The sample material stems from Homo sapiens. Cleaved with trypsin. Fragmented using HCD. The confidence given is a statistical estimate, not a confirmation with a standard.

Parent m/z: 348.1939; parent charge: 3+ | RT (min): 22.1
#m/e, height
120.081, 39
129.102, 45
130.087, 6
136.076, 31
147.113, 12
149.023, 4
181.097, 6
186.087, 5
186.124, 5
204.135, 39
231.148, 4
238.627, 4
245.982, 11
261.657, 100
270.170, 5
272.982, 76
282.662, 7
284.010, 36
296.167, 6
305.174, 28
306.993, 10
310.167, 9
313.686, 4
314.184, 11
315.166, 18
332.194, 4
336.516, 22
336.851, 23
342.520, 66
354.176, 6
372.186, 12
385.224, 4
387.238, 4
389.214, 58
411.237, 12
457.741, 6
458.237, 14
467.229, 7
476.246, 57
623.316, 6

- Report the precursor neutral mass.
  1041.560 Da. Working: subtract the proton mass 1.00728 from the m/z, then multiply by 3.

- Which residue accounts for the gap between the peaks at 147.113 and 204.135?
  A residue mass of 57.021, that of glycine (G), matches the observed gap of 57.022.

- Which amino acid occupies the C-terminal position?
  Lysine, K.

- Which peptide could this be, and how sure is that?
  KKYFSGQGK [very strong]

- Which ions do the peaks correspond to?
  120.08: F immonium
129.10: b2++
130.09: y1-NH3
136.08: Y immonium
147.11: y1
186.09: int(GQ)
186.12: y2-H2O
204.14: y2
238.63: y5++
314.18: y3-H2O
315.17: y3-NH3
332.19: y3
342.52: parent-NH3+++
372.19: y4-NH3
389.21: y4
457.74: y8++
458.24: y5-H2O
476.25: y5
623.32: y6

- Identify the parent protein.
  M-phase inducer phosphatase 3 (CDC25C, P30307), residues 243 to 251.

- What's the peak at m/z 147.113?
  Ion: y1. m/z: 147.113. Corresponds to the last residue (K), charge 1+.